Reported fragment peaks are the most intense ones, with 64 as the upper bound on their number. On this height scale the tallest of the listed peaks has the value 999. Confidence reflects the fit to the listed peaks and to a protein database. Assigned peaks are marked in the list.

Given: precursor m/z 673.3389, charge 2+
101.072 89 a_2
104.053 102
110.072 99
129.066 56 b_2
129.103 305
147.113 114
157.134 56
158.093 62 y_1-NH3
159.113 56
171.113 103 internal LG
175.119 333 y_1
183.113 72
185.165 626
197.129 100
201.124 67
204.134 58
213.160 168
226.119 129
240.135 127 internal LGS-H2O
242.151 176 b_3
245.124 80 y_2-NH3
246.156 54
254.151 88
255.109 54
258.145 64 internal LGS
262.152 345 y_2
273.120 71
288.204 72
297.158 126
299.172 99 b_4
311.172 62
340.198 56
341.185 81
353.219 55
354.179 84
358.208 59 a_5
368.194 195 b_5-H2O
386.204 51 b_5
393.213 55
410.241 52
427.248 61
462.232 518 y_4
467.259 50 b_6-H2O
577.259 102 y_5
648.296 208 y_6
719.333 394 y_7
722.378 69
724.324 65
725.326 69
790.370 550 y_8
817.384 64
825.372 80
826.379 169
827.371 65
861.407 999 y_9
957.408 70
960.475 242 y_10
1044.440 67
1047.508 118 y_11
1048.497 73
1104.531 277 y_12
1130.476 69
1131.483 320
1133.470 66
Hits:
* GALGSVAAAADAESR - 99%
Formula: C54H92N18O22
Precursor mass error: -0.1 ppm
Share of listed intensity explained: 56%
Bonds covered: 12 of 14
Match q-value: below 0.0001
From protein: Eukaryotic translation initiation factor 3 subunit F (1A9.200, Q9P748)
Location: 197-211
Neutral mass: 1344.663 Da
Order not fixed by the main ion series: G1-A2, A12-E13

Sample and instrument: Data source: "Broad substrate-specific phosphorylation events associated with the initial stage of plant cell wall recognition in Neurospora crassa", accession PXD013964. The sample originates from Neurospora crassa. Sample conditions: strain: FGSC 2489; genotype: wild type; medium: Vogel's salts, pre-grown on 2% sucrose; treatment: D-xylose; dose: 2 mM; time: 2 minute. The peptides come from proteins digested with trypsin. Mass spectrometer used: Q Exactive.